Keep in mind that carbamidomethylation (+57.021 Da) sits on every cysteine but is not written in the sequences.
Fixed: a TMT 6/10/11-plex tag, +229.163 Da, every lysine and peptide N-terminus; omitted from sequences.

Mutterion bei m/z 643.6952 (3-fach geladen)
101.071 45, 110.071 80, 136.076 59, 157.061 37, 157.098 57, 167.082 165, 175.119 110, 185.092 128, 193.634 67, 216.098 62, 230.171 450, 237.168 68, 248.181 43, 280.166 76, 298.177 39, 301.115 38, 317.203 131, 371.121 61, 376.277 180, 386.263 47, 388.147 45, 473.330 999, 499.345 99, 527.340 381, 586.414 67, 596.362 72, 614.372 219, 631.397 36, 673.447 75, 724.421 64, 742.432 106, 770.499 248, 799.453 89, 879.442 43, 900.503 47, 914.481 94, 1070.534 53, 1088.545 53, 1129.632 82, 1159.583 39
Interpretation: SPLSQGDSSAPSLPK, 0.99
Mods: only the fixed ones | Error: +0.9 ppm | Share of listed intensity explained: 86% | Bonds covered: 12 of 14 | Protein: CREB-binding protein (CREBBP, Q92793) | Taxon: Homo sapiens | Precursor neutral mass: 1928.064 Da | Order taken from the database: P2-L3
Annotated peaks: [(101.071, "immonium Q"), (157.098, "int(PS-CO)"), (167.082, "int(PS-H2O)"), (185.092, "int(PS)"), (216.098, "int(SQ)"), (230.171, "cleaved tag"), (237.168, "y2++"), (280.166, "int(PLS-H2O)"), (298.177, "int(PLS)"), (301.115, "int(QGD)"), (317.203, "b1"), (376.277, "y1"), (386.263, "a2"), (388.147, "int(SQGD)"), (473.330, "y2"), (499.345, "a3"), (527.340, "b3"), (586.414, "y3"), (596.362, "b4-H2O"), (614.372, "b4"), (673.447, "y4"), (724.421, "b5-H2O"), (742.432, "b5"), (770.499, "y5"), (799.453, "b6"), (914.481, "b7"), (1070.534, "b9-H2O"), (1088.545, "b9"), (1159.583, "b10")]

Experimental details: Sample species: Homo sapiens. Recorded for this sample: strain: iPSC line with NKX2-1 GFP and SFTPC tdTomato reporters; material: iPSC-derived alveolar epithelial type 2 cells; genotype: doxycycline-inducible KRAS G12D in AAVS1; extract: whole proteome; tmt mix: doxycycline vs vehicle. Proteolysis: trypsin. The instrument was Q Exactive HF-X. Note that fragments of known charge are reported as if singly charged.